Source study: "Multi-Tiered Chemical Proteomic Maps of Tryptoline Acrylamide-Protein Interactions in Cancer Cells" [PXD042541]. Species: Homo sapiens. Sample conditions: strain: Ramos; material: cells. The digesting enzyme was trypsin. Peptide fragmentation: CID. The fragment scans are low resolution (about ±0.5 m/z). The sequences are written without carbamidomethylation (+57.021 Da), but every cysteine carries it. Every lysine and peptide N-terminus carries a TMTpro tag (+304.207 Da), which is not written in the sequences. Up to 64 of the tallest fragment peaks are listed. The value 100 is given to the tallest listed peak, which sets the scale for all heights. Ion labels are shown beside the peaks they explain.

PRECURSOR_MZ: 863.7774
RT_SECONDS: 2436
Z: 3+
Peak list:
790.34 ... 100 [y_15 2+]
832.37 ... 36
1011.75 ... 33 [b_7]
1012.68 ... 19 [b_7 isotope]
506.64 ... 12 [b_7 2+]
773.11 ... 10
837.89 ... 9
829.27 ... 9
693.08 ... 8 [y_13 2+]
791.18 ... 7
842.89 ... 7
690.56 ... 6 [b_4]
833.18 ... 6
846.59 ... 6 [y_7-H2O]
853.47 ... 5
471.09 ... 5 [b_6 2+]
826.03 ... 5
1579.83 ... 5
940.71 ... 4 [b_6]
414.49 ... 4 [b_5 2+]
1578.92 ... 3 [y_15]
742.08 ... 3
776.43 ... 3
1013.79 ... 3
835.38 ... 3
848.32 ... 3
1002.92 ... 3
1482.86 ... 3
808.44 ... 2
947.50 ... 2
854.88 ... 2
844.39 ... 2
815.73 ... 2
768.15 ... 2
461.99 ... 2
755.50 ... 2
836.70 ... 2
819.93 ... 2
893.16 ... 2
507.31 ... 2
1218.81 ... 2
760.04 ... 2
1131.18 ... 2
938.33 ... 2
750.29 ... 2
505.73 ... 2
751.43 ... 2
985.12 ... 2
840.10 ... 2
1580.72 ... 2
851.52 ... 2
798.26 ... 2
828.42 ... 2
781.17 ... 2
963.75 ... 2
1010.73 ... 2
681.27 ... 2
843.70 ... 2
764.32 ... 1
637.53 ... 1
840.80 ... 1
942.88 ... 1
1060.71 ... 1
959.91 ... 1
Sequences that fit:
* SGLQHLAPPPPTPGAPCSESER: moderate